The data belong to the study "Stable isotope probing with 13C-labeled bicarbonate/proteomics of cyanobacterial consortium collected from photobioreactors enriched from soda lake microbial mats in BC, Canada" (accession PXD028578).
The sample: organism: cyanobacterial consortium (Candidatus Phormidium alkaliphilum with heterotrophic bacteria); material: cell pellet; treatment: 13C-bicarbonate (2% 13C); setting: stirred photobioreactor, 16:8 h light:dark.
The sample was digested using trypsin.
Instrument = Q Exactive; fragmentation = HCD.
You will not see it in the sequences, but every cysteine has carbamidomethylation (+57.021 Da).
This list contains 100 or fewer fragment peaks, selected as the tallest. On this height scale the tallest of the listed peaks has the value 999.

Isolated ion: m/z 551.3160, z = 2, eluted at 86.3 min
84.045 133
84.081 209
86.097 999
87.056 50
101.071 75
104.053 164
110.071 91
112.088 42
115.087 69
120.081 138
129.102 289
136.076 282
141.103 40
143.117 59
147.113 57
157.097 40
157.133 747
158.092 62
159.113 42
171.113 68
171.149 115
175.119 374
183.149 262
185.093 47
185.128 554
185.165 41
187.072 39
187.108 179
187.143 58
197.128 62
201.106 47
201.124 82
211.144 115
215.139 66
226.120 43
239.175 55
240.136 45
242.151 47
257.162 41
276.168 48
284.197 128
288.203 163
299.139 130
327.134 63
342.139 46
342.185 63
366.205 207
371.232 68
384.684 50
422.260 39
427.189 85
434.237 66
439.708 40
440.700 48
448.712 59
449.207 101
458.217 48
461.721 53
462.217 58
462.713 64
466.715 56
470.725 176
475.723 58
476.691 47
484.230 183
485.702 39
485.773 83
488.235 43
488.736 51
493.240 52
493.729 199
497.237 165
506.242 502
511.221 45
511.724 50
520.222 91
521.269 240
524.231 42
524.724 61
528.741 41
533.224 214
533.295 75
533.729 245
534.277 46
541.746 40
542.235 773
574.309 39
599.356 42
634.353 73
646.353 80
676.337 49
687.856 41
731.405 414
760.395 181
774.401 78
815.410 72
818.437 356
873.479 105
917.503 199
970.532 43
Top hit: AIVSPISGTTR (99%)
Molecular formula: C47H84N14O16; Calculated monoisotopic mass: 1100.6190 Da; Error: -1.4 ppm; Cleavages seen: 8 of 10; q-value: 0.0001; Measured neutral mass: 1100.617 Da
Fragment matches: 86.10 L/I immonium; 112.09 R-17 immonium; 157.13 a2; 158.09 y1-17; 175.12 y1; 185.13 b2; 276.17 y2; 284.20 b3; 366.21 y7(2+); 371.23 b4; 434.24 y4; 521.27 y5; 634.35 y6; 731.41 y7; 818.44 y8; 917.50 y9
Probably mixed in: MPLNTLQER (2+, m/z 551.29): 342.19 b3; 646.35 y5; 760.40 y6; 873.48 y7; 970.53 y8